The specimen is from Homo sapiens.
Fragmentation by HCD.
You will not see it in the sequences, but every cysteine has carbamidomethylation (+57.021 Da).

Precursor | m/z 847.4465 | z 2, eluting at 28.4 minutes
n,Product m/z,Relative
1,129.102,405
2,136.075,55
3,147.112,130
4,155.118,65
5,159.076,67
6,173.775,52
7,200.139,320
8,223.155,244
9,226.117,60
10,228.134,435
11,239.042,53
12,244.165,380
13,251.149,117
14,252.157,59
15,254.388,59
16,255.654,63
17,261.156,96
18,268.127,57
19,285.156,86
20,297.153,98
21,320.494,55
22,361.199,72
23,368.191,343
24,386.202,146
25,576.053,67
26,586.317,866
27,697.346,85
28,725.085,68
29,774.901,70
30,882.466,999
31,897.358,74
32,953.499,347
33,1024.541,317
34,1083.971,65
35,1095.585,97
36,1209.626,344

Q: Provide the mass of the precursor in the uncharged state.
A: Take the m/z, subtract 1.00728, multiply what remains by 2, and you get 1692.878 Da.

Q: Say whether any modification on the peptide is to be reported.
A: No.

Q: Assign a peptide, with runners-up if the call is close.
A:
1. NLGTVNAAAPAQPSTGPK (confident, 99%)

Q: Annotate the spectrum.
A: {"y1-H2O": 129.102, "y1": 147.112, "internal GT": 159.076, "a2": 200.139, "internal QP": 226.117, "b2": 228.134, "y2": 244.165, "b3-NH3": 268.127, "b3": 285.156, "internal PAQ": 297.153, "b4-H2O": 368.191, "b4": 386.202, "y6": 586.317, "y7-NH3": 697.346, "y9": 882.466, "y10": 953.499, "y11": 1024.541, "y12": 1095.585, "y13": 1209.626}